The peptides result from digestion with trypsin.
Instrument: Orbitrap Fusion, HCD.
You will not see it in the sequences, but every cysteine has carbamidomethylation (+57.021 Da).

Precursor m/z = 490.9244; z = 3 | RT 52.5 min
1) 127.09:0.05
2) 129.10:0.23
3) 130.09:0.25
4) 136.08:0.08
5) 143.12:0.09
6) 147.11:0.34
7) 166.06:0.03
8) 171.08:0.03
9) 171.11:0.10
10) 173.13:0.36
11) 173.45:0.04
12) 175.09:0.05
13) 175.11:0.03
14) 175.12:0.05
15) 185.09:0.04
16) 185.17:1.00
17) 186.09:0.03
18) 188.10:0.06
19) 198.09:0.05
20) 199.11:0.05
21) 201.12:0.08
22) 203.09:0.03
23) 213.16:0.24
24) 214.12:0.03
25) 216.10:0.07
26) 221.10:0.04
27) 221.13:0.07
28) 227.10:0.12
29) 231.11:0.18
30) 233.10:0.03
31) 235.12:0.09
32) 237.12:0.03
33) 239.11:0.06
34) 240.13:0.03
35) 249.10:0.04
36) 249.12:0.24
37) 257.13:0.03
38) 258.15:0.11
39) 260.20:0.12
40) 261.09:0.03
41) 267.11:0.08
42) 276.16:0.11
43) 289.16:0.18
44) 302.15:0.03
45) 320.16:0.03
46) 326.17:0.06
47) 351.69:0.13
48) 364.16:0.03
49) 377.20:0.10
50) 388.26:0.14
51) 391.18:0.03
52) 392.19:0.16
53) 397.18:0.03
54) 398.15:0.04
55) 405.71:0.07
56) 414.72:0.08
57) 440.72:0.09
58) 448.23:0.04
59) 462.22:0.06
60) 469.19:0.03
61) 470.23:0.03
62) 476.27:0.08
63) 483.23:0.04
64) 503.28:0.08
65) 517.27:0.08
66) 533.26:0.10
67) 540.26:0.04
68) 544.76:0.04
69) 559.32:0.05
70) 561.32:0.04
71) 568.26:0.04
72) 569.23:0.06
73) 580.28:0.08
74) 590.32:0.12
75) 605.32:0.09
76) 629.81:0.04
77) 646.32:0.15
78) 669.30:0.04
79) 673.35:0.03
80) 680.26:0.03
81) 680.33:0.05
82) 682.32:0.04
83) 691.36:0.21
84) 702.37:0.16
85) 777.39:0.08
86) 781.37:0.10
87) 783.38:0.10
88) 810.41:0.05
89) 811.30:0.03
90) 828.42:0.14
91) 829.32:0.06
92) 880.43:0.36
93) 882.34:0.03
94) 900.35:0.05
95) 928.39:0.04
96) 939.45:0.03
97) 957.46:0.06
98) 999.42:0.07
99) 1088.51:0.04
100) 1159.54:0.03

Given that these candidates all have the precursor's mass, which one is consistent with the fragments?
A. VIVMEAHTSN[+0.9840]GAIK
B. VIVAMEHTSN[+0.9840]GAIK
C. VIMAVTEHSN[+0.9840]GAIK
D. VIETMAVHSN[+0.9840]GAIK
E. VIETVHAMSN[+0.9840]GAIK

Answer: B (VIVAMEHTSN[+0.9840]GAIK).

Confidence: near certain, 99%
Matched peaks: y1-H2O = 129.10; y1-NH3 = 130.09; y1 = 147.11; a2 = 185.17; b2 = 213.16; y2 = 260.20; int(VAM) = 302.15; y4 = 388.26; int(MEH) = 398.15; y8-H2O++ = 405.71; y8++ = 414.72; int(AMEH) = 469.19; y9-H2O++ = 470.23; y5 = 503.28; b10-H2O++ = 533.26; y10++ = 544.76; y11++ = 580.28; y6 = 590.32; y12++ = 629.81; y7-H2O = 673.35; y7 = 691.36; y8-H2O = 810.41; y8 = 828.42; y9-H2O = 939.45; y9 = 957.46; y10 = 1088.51; y11 = 1159.54